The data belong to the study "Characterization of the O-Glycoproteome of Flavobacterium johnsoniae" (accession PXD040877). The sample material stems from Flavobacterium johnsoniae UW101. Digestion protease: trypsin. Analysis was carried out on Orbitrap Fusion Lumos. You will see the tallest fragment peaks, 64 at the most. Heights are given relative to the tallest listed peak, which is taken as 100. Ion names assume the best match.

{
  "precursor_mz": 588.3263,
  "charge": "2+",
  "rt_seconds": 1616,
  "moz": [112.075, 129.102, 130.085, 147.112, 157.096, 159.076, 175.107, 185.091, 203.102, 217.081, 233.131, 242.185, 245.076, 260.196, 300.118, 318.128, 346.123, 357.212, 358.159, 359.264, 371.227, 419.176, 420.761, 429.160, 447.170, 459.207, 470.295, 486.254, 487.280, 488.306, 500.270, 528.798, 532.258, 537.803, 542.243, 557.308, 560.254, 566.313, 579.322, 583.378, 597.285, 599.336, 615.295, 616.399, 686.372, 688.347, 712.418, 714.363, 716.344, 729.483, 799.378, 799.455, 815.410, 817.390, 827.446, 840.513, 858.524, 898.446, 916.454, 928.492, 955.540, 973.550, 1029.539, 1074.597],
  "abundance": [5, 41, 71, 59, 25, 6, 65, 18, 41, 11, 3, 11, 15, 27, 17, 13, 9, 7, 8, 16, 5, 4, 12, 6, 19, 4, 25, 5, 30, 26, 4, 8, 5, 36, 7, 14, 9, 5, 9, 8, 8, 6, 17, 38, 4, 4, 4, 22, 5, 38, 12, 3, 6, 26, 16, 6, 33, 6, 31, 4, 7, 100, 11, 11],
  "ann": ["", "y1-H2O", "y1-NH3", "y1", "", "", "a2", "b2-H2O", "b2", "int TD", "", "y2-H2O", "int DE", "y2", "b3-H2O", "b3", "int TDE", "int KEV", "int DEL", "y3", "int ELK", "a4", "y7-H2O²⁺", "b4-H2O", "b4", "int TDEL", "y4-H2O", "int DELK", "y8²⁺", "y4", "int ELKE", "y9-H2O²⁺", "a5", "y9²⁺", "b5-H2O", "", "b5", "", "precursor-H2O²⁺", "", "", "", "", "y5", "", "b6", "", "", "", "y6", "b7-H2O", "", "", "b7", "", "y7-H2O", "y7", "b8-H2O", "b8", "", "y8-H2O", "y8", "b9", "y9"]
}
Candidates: {"TTDELKEVLK": 0.99}
Calculated monoisotopic mass: 1174.6445 Da | Backbone bonds with an ion: 9 of 9 | Organism: Flavobacterium johnsoniae | Precursor neutral mass: 1174.638 Da | Residues the ladder does not order: none